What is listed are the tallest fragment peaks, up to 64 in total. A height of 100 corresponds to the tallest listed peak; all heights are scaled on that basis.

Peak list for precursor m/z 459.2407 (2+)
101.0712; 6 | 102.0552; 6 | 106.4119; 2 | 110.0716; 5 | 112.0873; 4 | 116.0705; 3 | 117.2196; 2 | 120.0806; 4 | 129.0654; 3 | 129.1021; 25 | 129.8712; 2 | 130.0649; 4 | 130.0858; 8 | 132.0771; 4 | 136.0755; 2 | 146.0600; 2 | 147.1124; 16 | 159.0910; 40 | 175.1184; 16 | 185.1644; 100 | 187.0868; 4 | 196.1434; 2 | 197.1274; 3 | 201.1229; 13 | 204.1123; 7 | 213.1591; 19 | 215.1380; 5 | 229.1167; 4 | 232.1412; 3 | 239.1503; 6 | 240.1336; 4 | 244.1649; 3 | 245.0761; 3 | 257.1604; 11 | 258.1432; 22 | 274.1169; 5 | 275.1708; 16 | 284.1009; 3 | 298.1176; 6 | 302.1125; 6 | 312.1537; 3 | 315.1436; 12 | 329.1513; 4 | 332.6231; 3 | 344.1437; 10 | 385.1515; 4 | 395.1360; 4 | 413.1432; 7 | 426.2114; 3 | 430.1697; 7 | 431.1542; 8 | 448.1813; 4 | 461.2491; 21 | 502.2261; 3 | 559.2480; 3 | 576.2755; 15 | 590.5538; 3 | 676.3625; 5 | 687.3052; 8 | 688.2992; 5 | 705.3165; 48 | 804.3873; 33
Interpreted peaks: y1 = 147.1124 | y2 = 275.1708 | y3 = 461.2491 | y4 = 576.2755 | y5 = 705.3165 | y6 = 804.3873 | b2 = 213.1591 | y1-H2O = 129.1021 | y1-NH3 = 130.0858 | y2-H2O = 257.1604 | y2-NH3 = 258.1432 | y4-NH3 = 559.2480 | y5-H2O = 687.3052 | a2 = 185.1644 | internal VE-CO = 201.1229 | internal VE = 229.1167 | internal ED = 245.0761 | internal DW-CO = 274.1169 | internal DW = 302.1125 | internal WQ = 315.1436 | internal VED = 344.1437 | internal EDW-H2O = 413.1432 | internal DWQ = 430.1697 | internal EDW = 431.1542 | immonium Q = 101.0712 | immonium E = 102.0552 | immonium W = 159.0910
Proposed peptides:
1. IVEDWQK: 99%
Modifications: none; Elemental formula: C42H64N10O13; Calculated mass: 916.4654 Da; Precursor mass error: +1.5 ppm; Intensity explained: 77%; Backbone bonds with an ion: 6 of 6; Source protein: Serine/threonine-protein kinase mTOR (MTOR, P42345); Protein positions: 1629-1635; Protein's organism: Homo sapiens

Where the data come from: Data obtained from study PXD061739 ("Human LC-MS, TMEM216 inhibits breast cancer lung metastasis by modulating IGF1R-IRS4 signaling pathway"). This one is from Homo sapiens. The sample: strain: 293FT; material: cells; genotype: Flag-TMEM216 expression; treatment: Flag pull-down, bait TMEM216; extract: anti-Flag affinity eluate, SDS-PAGE gel band. Digestion was done with trypsin. How were the spectra acquired? On Q Exactive, using HCD.